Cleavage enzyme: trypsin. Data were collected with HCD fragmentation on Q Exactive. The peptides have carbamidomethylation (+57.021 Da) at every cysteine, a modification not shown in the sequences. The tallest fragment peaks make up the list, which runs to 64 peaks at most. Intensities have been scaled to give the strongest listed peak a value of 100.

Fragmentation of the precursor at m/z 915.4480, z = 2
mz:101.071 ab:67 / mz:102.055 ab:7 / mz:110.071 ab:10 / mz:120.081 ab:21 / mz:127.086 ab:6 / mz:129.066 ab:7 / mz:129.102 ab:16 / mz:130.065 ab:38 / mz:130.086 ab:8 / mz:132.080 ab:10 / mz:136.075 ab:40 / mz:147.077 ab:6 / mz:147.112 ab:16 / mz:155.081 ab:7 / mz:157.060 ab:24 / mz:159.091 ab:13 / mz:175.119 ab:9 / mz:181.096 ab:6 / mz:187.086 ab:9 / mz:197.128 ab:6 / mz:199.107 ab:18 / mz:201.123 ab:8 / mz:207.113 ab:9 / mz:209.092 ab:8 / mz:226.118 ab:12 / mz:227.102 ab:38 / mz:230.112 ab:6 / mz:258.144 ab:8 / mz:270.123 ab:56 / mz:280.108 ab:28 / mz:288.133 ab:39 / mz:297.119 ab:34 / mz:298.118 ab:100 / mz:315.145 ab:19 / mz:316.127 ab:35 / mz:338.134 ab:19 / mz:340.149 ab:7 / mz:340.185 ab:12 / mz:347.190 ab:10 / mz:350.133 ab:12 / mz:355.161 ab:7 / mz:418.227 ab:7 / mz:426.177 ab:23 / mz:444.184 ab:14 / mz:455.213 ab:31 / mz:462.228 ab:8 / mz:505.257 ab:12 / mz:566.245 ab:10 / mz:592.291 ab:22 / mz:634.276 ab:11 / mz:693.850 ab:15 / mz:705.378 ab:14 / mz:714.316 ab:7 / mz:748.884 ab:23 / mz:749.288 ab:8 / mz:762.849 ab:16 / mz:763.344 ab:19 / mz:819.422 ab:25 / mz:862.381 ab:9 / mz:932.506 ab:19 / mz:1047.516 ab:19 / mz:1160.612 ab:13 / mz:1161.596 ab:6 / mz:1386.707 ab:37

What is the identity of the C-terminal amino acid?
It is lysine (K).

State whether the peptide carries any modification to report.
No, nothing to report.

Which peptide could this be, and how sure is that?
EWQPELDINLSSAAEK
Probability correct: 99%
Also possible: none in contention

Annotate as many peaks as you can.
101.071 [Imm-Q] | 102.055 [a1] | 129.102 [y1-H2O] | 130.086 [y1-NH3] | 147.112 [y1] | 159.091 [Imm-W] | 199.107 [PE-CO internal] | 201.123 [LS internal] | 209.092 [PE-H2O internal] | 226.118 [QP internal] | 227.102 [PE internal] | 230.112 [SAA internal] | 258.144 [y2-H2O] | 288.133 [a2] | 298.118 [b2-H2O] | 315.145 [WQ internal] | 316.127 [b2] | 340.185 [PEL internal] | 347.190 [y3] | 355.161 [QPE internal] | 418.227 [y4] | 426.177 [b3-H2O] | 444.184 [b3] | 455.213 [PELD internal] | 505.257 [y5] | 592.291 [y6] | 693.850 [y13++] | 705.378 [y7] | 748.884 [y14-H2O++] | 819.422 [y8] | 932.506 [y9] | 1047.516 [y10] | 1160.612 [y11] | 1386.707 [y13]

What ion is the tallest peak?
The ion b2-H2O accounts for m/z 298.118: the first 2 residues (EW), charge 1+ after loss of water.